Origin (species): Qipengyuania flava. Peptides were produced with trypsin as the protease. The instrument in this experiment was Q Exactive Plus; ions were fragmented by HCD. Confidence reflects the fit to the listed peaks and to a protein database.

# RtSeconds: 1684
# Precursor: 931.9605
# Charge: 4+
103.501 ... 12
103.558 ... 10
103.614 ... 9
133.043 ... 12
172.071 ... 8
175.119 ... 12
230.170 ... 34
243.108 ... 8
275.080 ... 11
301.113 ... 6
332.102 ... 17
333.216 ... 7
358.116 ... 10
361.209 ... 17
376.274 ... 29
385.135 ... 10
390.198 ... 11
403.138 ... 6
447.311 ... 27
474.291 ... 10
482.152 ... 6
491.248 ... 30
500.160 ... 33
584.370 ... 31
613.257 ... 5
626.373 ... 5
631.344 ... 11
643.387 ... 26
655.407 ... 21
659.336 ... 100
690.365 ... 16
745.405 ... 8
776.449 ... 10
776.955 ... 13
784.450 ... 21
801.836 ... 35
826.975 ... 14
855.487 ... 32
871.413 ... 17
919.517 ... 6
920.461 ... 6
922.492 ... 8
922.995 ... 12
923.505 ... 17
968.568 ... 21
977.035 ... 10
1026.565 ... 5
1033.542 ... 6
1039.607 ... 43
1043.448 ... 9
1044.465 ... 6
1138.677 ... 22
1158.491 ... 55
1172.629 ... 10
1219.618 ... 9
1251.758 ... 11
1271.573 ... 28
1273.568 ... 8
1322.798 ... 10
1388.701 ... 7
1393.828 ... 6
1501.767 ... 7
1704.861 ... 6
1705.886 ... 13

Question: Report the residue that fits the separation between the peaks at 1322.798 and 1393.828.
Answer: Spacing 71.030 -> alanine (A), residue mass 71.037.

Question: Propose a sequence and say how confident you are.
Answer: [TMT6plex]-C[Carbamidomethyl]TPAPDGDDIC[Carbamidomethyl]NGAVDNATGTAALVALAEAHAK[TMT6plex]
Confidence: 99%

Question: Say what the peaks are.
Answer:
ion	m/z
Imm-C(cam)	133.043
internal NG	172.071
whole tag	230.170
internal NGA	243.108
internal C[Carbamidomethyl]N	275.080
internal DNA	301.113
internal C[Carbamidomethyl]NG	332.102
y1	376.274
internal PDGD	385.135
b1	390.198
internal C[Carbamidomethyl]NGA	403.138
y2	447.311
b2	491.248
internal PDGDD	500.160
y3	584.370
a4	631.344
y4	655.407
b4	659.336
y14^2	776.449
y14^2 M+1	776.955
y5	784.450
y15^2	826.975
y6	855.487
b6	871.413
y17^2	919.517
y7	968.568
y18^2	977.035
y19^2	1026.565
y8	1039.607
y9	1138.677
b9	1158.491
y10	1251.758
b10	1271.573
y11	1322.798
y12	1393.828

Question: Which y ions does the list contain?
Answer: y1, y2, y3, y4, y5, y6, y7, y8, y9, y10, y11, y12, y14, y15, y17, y18 and y19.

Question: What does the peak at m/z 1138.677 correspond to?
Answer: The peak at m/z 1138.677 is assigned to y9, which represents the last 9 residues (VALAEAHAK), charge 1+.

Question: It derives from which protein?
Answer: Peptidase M28 domain-containing protein (EKJ_04870, A0A3T1CF89), residues 335 to 367 (shared; other genes: 1).

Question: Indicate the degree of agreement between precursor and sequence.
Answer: The calculated m/z is 931.9632, so the error is -2.9 ppm.